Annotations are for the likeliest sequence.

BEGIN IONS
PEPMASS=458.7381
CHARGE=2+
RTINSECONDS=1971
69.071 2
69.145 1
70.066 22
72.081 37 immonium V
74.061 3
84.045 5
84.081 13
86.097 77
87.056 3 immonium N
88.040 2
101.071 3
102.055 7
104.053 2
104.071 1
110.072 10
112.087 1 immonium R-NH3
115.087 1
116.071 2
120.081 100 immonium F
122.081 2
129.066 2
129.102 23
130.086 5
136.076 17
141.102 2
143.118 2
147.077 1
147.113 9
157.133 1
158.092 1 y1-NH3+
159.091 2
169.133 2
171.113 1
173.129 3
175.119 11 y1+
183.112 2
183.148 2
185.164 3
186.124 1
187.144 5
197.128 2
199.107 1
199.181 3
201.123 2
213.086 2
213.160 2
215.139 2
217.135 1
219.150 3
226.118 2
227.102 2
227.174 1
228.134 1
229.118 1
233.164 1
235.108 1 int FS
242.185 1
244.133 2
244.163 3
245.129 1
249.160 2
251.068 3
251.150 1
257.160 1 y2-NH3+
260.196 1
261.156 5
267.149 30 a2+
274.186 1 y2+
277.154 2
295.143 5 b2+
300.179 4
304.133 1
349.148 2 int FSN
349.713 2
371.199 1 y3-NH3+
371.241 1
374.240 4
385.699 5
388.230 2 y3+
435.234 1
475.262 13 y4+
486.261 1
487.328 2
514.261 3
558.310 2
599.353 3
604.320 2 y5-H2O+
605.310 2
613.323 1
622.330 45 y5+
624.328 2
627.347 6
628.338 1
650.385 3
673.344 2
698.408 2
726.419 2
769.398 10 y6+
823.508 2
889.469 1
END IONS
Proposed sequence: FFFSNVR (prob. 99%)
Mods: none
Calculated mass: 915.4603 Da
Cleavages seen: 6 of 6

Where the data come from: Biological source: Pocillopora acuta. Sample conditions: material: whole larvae (pool of 10); time: stage 4 settler. Protease used: trypsin. Instrument: Q Exactive HF, HCD.